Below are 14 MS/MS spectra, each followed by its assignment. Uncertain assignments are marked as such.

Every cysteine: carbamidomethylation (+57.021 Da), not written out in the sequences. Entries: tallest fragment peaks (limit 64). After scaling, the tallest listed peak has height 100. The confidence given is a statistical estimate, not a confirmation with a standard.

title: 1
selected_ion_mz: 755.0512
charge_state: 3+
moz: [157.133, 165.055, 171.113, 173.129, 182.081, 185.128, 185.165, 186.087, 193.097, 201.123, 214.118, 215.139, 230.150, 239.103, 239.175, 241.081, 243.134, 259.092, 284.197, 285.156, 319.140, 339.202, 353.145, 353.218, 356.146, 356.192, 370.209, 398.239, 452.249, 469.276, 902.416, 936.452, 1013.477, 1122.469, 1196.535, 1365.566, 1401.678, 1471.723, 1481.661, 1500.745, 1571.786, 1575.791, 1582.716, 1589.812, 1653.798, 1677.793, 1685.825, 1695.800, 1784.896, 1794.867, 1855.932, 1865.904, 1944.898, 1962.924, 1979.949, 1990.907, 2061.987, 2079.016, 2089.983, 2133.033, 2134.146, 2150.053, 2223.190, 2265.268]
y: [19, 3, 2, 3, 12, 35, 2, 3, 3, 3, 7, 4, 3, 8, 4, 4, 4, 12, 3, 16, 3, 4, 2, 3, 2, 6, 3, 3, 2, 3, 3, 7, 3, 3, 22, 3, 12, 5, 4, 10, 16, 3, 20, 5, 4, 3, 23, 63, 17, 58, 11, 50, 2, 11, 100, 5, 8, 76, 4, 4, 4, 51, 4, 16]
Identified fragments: 936.452 -> y7; 1196.535 -> y9; 1481.661 -> y12; 1582.716 -> y13; 1695.800 -> y14; 1794.867 -> y15; 1865.904 -> y16; 1979.949 -> y17; 2079.016 -> y18; 2150.053 -> y19; 185.128 -> b2; 284.197 -> b3; 398.239 -> b4; 469.276 -> b5; 1365.566 -> y11-NH3; 1677.793 -> y14-H2O; 1962.924 -> y17-NH3; 2061.987 -> y18-NH3; 2133.033 -> y19-NH3; 452.249 -> b5-NH3; 157.133 -> a2; 171.113 -> internal AV; 173.129 -> internal TV-CO; 186.087 -> internal NA; 201.123 -> internal TV; 214.118 -> internal VN; 215.139 -> internal LT; 285.156 -> internal AVN; 356.192 -> internal AVNA
Possible identities: {"IAVNAVLTVADMERRDVDFE": "99%"}
Molecular formula: C97H159N27O33S
Monoisotopic mass: 2262.1314 Da
Error: +0.1 ppm
Bond coverage: 10 of 19

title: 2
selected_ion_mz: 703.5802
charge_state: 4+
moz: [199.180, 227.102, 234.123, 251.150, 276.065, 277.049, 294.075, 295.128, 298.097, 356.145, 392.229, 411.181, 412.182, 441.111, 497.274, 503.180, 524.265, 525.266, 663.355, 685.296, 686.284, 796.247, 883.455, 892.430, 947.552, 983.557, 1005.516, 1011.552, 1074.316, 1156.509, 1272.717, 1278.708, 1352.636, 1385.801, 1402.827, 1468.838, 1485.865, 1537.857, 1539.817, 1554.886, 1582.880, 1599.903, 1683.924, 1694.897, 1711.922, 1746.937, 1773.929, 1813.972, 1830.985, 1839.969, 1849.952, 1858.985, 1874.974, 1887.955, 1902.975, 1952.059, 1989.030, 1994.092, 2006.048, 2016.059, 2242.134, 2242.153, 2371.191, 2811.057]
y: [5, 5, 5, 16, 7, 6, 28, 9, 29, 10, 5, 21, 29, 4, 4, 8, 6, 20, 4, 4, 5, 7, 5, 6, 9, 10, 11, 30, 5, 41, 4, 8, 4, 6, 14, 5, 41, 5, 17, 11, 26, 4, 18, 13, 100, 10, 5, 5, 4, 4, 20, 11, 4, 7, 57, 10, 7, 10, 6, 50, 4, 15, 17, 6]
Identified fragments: 294.075 -> y2; 441.111 -> y3; 796.247 -> y6; 1011.552 -> b8; 1278.708 -> b11; 1539.817 -> b13; 1773.929 -> b15; 1902.975 -> b16; 2016.059 -> b17; 2242.153 -> b19; 2371.191 -> b20; 276.065 -> y2-H2O; 947.552 -> b8-CH4SO; 497.274 -> b8-H2O(2+); 1952.059 -> b17-CH4SO; 983.557 -> a8; 1874.974 -> a16; 356.145 -> internal PEE; 503.180 -> internal PEEM[Oxidation]
Possible identities: {"KHKRQM[Oxidation]SVPGIFNPHEIPEEM[Oxidation]CD": "90%"}
Molecular formula: C119H187N35O38S3
Monoisotopic mass: 2810.2938 Da
Error: -0.8 ppm
Bond coverage: 9 of 22

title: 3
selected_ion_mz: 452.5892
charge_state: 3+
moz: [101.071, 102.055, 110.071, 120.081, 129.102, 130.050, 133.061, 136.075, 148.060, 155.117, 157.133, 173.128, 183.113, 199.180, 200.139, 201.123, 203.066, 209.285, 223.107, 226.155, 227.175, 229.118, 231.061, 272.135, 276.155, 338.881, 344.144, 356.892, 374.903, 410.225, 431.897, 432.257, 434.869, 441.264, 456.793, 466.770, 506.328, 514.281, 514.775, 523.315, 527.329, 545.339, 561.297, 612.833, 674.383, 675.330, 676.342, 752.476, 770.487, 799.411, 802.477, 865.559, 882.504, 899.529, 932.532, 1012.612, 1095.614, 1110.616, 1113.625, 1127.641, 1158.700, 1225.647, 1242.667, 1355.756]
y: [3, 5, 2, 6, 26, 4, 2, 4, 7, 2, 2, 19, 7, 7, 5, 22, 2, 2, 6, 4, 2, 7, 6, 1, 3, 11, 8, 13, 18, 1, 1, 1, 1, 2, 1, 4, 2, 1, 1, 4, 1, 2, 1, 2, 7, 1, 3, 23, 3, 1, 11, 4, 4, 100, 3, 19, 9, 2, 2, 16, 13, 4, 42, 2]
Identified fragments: 148.060 -> y1; 276.155 -> y2; 545.339 -> y4; 674.383 -> y5; 802.477 -> y6; 899.529 -> y7; 1012.612 -> y8; 1127.641 -> y9; 1242.667 -> y10; 229.118 -> b2; 344.144 -> b3; 130.050 -> y1-H2O; 527.329 -> y4-H2O; 882.504 -> y7-NH3; 441.264 -> y7-H2O(2+); 1110.616 -> y9-NH3; 1225.647 -> y10-NH3; 612.833 -> y10-H2O(2+); 201.123 -> a2; 1355.756 -> precursor; 203.066 -> internal DD-CO; 226.155 -> internal PK; 231.061 -> internal DD; 752.476 -> internal PKERLK; 102.055 -> immonium E
Possible identities: {"LDDLPKERLKE": "99%"}
Molecular formula: C59H102N16O20
Monoisotopic mass: 1354.7456 Da
Error: +0.1 ppm
Bond coverage: 9 of 10

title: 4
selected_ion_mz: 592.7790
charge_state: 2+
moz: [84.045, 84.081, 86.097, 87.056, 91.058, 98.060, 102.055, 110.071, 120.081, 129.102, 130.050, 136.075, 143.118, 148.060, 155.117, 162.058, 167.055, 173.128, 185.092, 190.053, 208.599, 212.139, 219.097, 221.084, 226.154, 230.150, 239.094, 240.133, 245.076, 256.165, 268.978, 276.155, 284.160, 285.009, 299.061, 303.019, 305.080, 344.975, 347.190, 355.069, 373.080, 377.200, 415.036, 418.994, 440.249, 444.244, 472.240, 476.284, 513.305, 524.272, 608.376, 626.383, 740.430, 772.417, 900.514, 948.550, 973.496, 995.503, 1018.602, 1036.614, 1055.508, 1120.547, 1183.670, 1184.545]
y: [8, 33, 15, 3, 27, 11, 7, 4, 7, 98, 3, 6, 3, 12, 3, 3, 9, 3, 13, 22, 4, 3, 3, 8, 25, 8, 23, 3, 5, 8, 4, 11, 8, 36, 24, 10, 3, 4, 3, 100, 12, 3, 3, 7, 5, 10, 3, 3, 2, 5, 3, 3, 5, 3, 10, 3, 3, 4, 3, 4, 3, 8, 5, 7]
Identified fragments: 148.060 -> y1; 276.155 -> y2; 377.200 -> y3; 524.272 -> y4; 995.503 -> y8; 190.053 -> b1; 305.080 -> b2; 130.050 -> y1-H2O; 973.496 -> b8-CH4SO; 162.058 -> a1; 1184.545 -> precursor; 84.045 -> immonium E-H2O; 84.081 -> immonium K-NH3; 102.055 -> immonium E; 120.081 -> immonium F
Possible identities: {"[Acetyl]-M[Oxidation]DEKVFTKE": "90%"}
Molecular formula: C51H81N11O19S
Monoisotopic mass: 1183.5431 Da
Error: +0.3 ppm
Bond coverage: 6 of 8

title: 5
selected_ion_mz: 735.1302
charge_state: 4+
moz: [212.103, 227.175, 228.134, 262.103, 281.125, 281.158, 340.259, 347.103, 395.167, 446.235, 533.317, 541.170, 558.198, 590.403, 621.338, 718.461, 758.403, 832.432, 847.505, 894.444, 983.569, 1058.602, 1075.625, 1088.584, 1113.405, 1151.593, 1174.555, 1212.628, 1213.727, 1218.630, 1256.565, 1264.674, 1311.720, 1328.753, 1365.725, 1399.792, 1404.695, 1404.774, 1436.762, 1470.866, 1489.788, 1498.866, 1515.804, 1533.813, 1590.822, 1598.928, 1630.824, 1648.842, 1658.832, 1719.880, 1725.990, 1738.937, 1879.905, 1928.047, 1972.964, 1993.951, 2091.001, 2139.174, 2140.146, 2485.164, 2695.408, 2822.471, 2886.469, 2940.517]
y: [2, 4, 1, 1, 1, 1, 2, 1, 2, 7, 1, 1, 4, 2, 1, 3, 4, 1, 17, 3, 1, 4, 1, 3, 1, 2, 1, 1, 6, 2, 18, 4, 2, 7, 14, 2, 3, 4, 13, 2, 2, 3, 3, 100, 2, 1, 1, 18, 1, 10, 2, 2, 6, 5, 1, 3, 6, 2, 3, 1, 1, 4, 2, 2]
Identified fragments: 446.235 -> y4; 894.444 -> y8; 1151.593 -> y10; 1264.674 -> y11; 1365.725 -> y12; 1436.762 -> y13; 1533.813 -> y14; 1648.842 -> y15; 1719.880 -> y16; 1879.905 -> y17; 1993.951 -> y18; 2091.001 -> y19; 1174.555 -> y22(2+); 2485.164 -> y23; 227.175 -> b2; 340.259 -> b3; 590.403 -> b5; 718.461 -> b7; 847.505 -> b8; 1058.602 -> b10; 1218.630 -> b11; 1404.695 -> b13; 1515.804 -> y14-H2O; 758.403 -> y14-H2O(2+); 1630.824 -> y15-H2O; 212.103 -> internal PN; 347.103 -> internal CAD; 395.167 -> internal HGAE; 558.198 -> internal PNCAD
Possible identities: {"LLLLHGAEPNCADPATLTRPVHDAARE": "99%"}
Molecular formula: C126H205N39O40S
Monoisotopic mass: 2936.4927 Da
Error: -0.3 ppm
Bond coverage: 17 of 26

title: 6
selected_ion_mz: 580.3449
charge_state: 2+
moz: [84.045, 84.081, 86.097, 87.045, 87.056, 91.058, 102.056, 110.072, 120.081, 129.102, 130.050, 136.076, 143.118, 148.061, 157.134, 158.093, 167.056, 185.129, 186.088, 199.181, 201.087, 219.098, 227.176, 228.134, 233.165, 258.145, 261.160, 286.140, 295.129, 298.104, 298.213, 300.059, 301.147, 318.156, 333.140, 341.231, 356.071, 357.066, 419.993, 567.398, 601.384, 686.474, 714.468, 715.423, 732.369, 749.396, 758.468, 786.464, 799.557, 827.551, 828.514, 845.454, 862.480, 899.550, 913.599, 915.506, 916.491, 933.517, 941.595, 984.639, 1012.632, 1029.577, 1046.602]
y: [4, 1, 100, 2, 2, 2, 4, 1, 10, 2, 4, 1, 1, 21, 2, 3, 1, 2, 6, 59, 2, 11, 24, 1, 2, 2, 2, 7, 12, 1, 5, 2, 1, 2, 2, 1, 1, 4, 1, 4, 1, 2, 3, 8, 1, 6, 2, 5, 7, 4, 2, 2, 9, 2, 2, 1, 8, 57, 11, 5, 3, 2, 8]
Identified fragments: 148.061 -> y1; 219.098 -> y2; 333.140 -> y3; 749.396 -> y6; 862.480 -> y7; 933.517 -> y8; 1046.602 -> y9; 227.176 -> b2; 298.213 -> b3; 567.398 -> b5; 714.468 -> b6; 827.551 -> b7; 941.595 -> b8; 1012.632 -> b9; 130.050 -> y1-H2O; 201.087 -> y2-H2O; 732.369 -> y6-NH3; 845.454 -> y7-NH3; 915.506 -> y8-H2O; 916.491 -> y8-NH3; 1029.577 -> y9-NH3; 199.181 -> a2; 686.474 -> a6; 799.557 -> a7; 913.599 -> a8; 984.639 -> a9; 157.134 -> internal LA-CO; 158.093 -> internal NA-CO; 185.129 -> internal LA; 186.088 -> internal NA; 228.134 -> internal LN; 233.165 -> internal FL-CO; 261.160 -> internal FL; 341.231 -> internal AIR; 84.045 -> immonium E-H2O; 86.097 -> immonium L/I; 87.056 -> immonium N; 102.056 -> immonium E; 120.081 -> immonium F
Possible identities: {"LLAIRFLNAE": "99%"}
Molecular formula: C54H90N14O14
Monoisotopic mass: 1158.6761 Da
Error: -0.7 ppm
Bond coverage: 9 of 9

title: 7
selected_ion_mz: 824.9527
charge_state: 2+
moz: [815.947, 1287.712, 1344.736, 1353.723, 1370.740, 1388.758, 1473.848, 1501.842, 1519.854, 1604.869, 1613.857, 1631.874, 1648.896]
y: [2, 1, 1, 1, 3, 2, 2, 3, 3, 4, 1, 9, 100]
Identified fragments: 1287.712 -> b12; 1388.758 -> b13; 1501.842 -> b14; 1370.740 -> b13-H2O; 1473.848 -> a14; 815.947 -> precursor-H2O(2+); 1648.896 -> precursor
Possible identities: {"RAKRTLSSSTQATLE": "60%"}

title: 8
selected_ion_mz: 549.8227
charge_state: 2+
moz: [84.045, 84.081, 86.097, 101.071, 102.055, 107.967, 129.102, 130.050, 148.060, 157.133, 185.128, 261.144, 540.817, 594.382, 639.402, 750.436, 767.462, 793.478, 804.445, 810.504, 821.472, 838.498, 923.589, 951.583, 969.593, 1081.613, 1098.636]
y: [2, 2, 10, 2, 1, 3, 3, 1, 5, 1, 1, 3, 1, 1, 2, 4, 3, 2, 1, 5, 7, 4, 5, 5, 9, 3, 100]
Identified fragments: 148.060 -> y1; 261.144 -> y2; 639.402 -> b5; 767.462 -> b6; 838.498 -> b7; 951.583 -> b8; 130.050 -> y1-H2O; 750.436 -> b6-NH3; 821.472 -> b7-NH3; 810.504 -> a7; 923.589 -> a8; 540.817 -> precursor-H2O(2+); 1098.636 -> precursor; 84.045 -> immonium E-H2O; 86.097 -> immonium L/I; 101.071 -> immonium Q; 102.055 -> immonium E
Possible identities: {"LRRNVQALE": "99%"}
Molecular formula: C46H83N17O14
Monoisotopic mass: 1097.6305 Da
Error: +0.3 ppm
Bond coverage: 4 of 8

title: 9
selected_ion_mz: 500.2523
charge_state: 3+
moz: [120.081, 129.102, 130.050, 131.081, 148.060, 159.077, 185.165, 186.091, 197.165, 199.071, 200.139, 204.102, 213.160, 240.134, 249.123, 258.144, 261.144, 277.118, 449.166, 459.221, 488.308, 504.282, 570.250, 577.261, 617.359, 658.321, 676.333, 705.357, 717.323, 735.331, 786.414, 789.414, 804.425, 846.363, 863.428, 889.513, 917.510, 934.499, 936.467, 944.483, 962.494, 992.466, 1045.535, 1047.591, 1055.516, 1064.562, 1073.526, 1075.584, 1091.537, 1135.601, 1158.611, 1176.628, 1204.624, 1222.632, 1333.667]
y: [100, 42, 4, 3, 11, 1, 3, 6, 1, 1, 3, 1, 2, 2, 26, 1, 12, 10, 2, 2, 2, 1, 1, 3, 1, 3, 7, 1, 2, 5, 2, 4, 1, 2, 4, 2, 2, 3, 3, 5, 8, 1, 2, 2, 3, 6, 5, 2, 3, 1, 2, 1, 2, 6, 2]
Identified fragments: 148.060 -> y1; 261.144 -> y2; 488.308 -> y4; 936.467 -> y8; 1064.562 -> y9; 1135.601 -> y10; 1222.632 -> y11; 277.118 -> b2; 735.331 -> b7; 130.050 -> y1-H2O; 1204.624 -> y11-H2O; 717.323 -> b7-H2O; 1333.667 -> b12-H2O; 249.123 -> a2; 131.081 -> internal SA-CO; 159.077 -> internal SA; 185.165 -> internal VL-CO; 200.139 -> internal AK; 213.160 -> internal VL; 240.134 -> internal EK-H2O; 258.144 -> internal EK; 449.166 -> internal GDFE; 504.282 -> internal FEKV; 120.081 -> immonium F
Possible identities: {"FESAKGDFEKVLE": "99%"}
Molecular formula: C68H103N15O23
Monoisotopic mass: 1497.7351 Da
Error: -0.0 ppm
Bond coverage: 8 of 12

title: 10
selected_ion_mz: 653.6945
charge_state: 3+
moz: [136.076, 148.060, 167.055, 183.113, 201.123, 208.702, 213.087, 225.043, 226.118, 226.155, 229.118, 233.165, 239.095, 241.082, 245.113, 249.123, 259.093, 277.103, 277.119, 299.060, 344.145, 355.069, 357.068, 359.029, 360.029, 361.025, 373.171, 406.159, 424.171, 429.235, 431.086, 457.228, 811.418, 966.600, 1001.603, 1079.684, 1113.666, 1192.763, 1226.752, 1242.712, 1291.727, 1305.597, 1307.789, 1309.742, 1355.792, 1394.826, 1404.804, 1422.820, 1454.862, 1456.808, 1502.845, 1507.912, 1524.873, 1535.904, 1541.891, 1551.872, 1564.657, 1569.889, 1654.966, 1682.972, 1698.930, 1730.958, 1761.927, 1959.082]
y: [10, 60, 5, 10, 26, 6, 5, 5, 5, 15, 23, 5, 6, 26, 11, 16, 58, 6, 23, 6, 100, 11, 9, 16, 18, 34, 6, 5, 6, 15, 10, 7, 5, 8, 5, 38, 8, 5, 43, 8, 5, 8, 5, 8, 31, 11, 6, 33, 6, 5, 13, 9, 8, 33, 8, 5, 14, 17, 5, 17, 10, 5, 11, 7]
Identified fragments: 148.060 -> y1; 277.103 -> y2; 424.171 -> y3; 1502.845 -> y12; 1730.958 -> y14; 229.118 -> b2; 344.145 -> b3; 457.228 -> b4; 811.418 -> b7; 1309.742 -> b11; 1422.820 -> b12; 1535.904 -> b13; 1682.972 -> b14; 259.093 -> y2-H2O; 406.159 -> y3-H2O; 1291.727 -> b11-H2O; 1404.804 -> b12-H2O; 201.123 -> a2; 429.235 -> a4; 1394.826 -> a12; 1507.912 -> a13; 226.155 -> internal PK; 249.123 -> internal FE-CO; 277.119 -> internal FE
Possible identities: {"LDDLPKEKLKELIFEE": "99%"}
Molecular formula: C90H147N19O29
Monoisotopic mass: 1958.0612 Da
Error: +0.2 ppm
Bond coverage: 9 of 15

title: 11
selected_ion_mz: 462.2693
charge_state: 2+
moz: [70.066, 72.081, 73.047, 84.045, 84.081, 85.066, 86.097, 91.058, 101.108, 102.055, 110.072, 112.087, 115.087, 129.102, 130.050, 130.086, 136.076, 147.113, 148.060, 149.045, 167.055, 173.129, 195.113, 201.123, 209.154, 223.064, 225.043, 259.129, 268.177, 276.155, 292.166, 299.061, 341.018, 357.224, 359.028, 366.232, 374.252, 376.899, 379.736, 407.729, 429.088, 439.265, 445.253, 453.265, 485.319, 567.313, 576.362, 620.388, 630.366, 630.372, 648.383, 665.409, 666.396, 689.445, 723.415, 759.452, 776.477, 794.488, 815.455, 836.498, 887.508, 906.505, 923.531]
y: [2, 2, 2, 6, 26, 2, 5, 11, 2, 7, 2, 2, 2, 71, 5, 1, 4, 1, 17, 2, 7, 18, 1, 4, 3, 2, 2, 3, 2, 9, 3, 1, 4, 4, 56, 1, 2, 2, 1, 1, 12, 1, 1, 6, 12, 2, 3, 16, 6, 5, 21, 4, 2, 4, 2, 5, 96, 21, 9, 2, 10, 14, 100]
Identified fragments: 148.060 -> y1; 276.155 -> y2; 567.313 -> y4; 723.415 -> y5; 836.498 -> y6; 201.123 -> b2; 357.224 -> b3; 485.319 -> b4; 648.383 -> b5; 776.477 -> b6; 130.050 -> y1-H2O; 259.129 -> y2-NH3; 630.372 -> b5-H2O; 759.452 -> b6-NH3; 379.736 -> b6-H2O(2+); 173.129 -> a2; 620.388 -> a5; 453.265 -> precursor-H2O(2+); 923.531 -> precursor; 576.362 -> internal RKYK; 84.045 -> immonium E-H2O; 84.081 -> immonium K-NH3; 86.097 -> immonium L/I; 101.108 -> immonium K; 102.055 -> immonium E; 112.087 -> immonium R-NH3; 136.076 -> immonium Y
Possible identities: {"SLRKYKE": "99%"}
Molecular formula: C41H70N12O12
Monoisotopic mass: 922.5236 Da
Error: +0.5 ppm
Bond coverage: 6 of 6

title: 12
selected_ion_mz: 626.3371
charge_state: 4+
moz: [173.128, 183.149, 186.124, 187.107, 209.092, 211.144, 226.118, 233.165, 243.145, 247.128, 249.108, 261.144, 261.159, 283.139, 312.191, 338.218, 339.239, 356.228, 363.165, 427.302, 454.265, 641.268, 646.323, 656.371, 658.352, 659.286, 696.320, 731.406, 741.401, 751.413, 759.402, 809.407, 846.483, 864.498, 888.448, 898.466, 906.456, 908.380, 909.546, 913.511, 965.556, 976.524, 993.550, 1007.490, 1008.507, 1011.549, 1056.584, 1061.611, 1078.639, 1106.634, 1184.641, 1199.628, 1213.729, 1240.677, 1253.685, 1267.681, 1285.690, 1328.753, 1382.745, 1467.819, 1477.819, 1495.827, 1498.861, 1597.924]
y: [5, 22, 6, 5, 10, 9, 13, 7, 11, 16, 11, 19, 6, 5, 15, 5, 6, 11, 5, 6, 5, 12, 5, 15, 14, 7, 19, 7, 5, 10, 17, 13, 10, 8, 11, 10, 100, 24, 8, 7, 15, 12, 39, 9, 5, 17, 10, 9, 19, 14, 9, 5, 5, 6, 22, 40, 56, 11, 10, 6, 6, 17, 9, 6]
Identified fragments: 249.108 -> y2; 696.320 -> y6; 809.407 -> y7; 906.456 -> y8; 186.124 -> b2; 427.302 -> b4; 909.546 -> b9; 1056.584 -> b10; 1184.641 -> b12; 1285.690 -> b13; 1382.745 -> b14; 1495.827 -> b15; 888.448 -> y8-H2O; 1199.628 -> y11-H2O; 1267.681 -> b13-H2O; 1477.819 -> b15-H2O; 283.139 -> internal PGQ; 312.191 -> internal TPI; 339.239 -> internal PLK; 454.265 -> internal PLKD; 658.352 -> internal PLKDGF
Possible identities: {"GKKISLPGQM[Oxidation]AGTPITPLKDGFTE": "98%"}
Molecular formula: C111H184N28O35S
Monoisotopic mass: 2501.3200 Da
Error: -0.3 ppm
Bond coverage: 12 of 23

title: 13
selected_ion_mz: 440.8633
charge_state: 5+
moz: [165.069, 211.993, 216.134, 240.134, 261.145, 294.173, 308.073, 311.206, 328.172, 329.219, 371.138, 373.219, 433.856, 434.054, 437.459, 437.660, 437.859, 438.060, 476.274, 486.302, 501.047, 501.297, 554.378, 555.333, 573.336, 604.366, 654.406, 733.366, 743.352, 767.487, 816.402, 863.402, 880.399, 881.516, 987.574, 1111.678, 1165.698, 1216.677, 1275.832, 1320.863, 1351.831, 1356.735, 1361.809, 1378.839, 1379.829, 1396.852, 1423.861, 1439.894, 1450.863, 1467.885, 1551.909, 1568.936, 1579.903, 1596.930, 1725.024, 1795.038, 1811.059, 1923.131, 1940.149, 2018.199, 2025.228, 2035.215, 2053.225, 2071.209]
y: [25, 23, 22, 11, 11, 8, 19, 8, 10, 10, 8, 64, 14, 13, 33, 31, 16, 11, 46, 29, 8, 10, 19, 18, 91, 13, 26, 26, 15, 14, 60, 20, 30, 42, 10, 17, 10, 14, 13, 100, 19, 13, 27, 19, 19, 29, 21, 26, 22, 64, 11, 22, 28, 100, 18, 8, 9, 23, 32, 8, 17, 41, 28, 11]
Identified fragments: 261.145 -> y2; 476.274 -> y4; 604.366 -> y5; 1111.678 -> b9; 1396.852 -> b12; 1467.885 -> b13; 1596.930 -> b14; 1725.024 -> b15; 1940.149 -> b17; 2053.225 -> b18; 294.173 -> y5-NH3(2+); 1165.698 -> b10-NH3; 1378.839 -> b12-H2O; 1379.829 -> b12-NH3; 1450.863 -> b13-NH3; 1579.903 -> b14-NH3; 1795.038 -> b16-NH3; 1923.131 -> b17-NH3; 2035.215 -> b18-H2O; 1439.894 -> a13; 1568.936 -> a14; 2025.228 -> a18; 437.459 -> precursor-NH3(5+); 311.206 -> internal SKI-H2O; 329.219 -> internal SKI; 437.660 -> precursor-NH3(5+)+i; 437.859 -> precursor-NH3(5+)+2i; 438.060 -> precursor-NH3(5+)+3i
Possible identities: {"KATRKRVRDALTAEKSKIE": "90%"}
Molecular formula: C93H170N32O29
Monoisotopic mass: 2199.2811 Da
Error: -0.5 ppm
Bond coverage: 7 of 18

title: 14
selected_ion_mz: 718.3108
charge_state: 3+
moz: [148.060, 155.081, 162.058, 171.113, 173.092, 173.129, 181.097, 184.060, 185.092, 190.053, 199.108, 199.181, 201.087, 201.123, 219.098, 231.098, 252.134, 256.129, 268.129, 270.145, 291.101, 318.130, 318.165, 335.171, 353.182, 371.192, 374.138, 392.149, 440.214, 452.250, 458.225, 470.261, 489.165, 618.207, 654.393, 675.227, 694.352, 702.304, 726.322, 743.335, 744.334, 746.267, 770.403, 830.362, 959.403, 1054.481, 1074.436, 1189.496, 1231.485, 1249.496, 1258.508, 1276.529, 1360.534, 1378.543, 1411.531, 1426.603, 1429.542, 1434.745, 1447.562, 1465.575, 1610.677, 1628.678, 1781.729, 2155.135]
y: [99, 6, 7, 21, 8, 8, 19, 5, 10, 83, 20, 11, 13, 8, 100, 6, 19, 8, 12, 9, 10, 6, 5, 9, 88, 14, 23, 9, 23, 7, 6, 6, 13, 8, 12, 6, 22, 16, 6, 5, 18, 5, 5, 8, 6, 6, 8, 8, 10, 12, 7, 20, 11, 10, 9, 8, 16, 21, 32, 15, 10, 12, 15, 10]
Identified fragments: 148.060 -> y1; 219.098 -> y2; 318.165 -> y3; 190.053 -> b1; 291.101 -> b2; 392.149 -> b3; 1249.496 -> b11; 1378.543 -> b12; 1465.575 -> b13; 201.087 -> y2-H2O; 374.138 -> b3-H2O; 489.165 -> b4-H2O; 618.207 -> b5-H2O; 675.227 -> b6-H2O; 746.267 -> b7-H2O; 1231.485 -> b11-H2O; 1360.534 -> b12-H2O; 1447.562 -> b13-H2O; 959.403 -> b18-NH3(2+); 162.058 -> a1; 155.081 -> internal TA-H2O; 171.113 -> internal VA; 173.092 -> internal TA; 173.129 -> internal TV-CO; 181.097 -> internal PT-H2O; 185.092 -> internal SP; 199.108 -> internal PT; 201.123 -> internal TV; 252.134 -> internal PTA-H2O; 270.145 -> internal PTA; 318.130 -> internal TTD; 371.192 -> internal PTAT; 470.261 -> internal PTATV
Possible identities: {"[Acetyl]-M[Oxidation]TTDEGAKNNEESPTATVAE": "90%"}
Molecular formula: C85H137N23O40S
Monoisotopic mass: 2151.9114 Da
Error: -0.4 ppm
Bond coverage: 9 of 19

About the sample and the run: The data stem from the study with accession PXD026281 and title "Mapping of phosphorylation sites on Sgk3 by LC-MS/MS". The sample was taken from Homo sapiens. Conditions of this sample: strain: HEK 293T cells (expression host); material: purified recombinant Sgk3 protein; extract: GluC digest. Enzymatic digestion was performed using Glu-C. The data come from Q Exactive. Fragments with a clear isotope pattern were recalculated as singly charged ions.